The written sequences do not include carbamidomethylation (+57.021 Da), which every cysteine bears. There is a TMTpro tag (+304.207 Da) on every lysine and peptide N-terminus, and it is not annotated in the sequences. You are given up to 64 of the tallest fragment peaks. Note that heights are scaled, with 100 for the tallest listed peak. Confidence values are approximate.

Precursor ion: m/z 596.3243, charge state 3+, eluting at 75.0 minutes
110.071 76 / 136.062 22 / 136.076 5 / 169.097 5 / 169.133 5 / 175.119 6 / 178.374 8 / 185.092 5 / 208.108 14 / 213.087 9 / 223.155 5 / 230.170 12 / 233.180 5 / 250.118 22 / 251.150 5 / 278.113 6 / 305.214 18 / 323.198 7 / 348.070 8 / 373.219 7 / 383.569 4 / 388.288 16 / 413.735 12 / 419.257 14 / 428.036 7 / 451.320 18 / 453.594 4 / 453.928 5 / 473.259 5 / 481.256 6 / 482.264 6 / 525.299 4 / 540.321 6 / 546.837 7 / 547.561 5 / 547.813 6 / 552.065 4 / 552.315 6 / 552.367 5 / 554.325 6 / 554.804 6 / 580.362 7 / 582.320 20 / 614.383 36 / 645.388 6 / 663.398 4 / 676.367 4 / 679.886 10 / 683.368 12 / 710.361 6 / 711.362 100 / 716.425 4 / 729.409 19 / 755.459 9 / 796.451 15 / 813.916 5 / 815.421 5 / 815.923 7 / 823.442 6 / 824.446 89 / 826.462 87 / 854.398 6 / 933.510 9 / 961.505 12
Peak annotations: 110.071 is H immonium; 136.076 is Y immonium; 185.092 is int. PD-CO; 213.087 is int. PD; 223.155 is int. LH-CO; 251.150 is int. LH; 305.214 is tag ion; 413.735 is y4^2; 419.257 is b1; 473.259 is y5-H2O^2; 481.256 is b5^2; 482.264 is y5^2; 554.325 is a2; 582.320 is b2; 614.383 is y2; 645.388 is int. PDK; 683.368 is a3; 711.362 is b3; 729.409 is y3; 796.451 is a4; 824.446 is b4; 826.462 is y4; 933.510 is a5; 961.505 is b5
Best match: NYELHPDKY
Estimated confidence: firm, 99%
Also possible: none
PTMs: only the fixed ones | Theoretical neutral mass: 1785.9547 Da | Mass error: -2.0 ppm | Matched intensity: 66% | Bond coverage: 7 of 8 | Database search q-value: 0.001 | Observed mass: 1785.951 Da | Peptide ends: one end was not made by the enzyme

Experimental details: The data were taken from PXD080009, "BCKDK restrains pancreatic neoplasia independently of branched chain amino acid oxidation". Biological source: Mus musculus. Proteins were cut into peptides with trypsin. The instrument in this experiment was Orbitrap Fusion Lumos; ions were fragmented by HCD.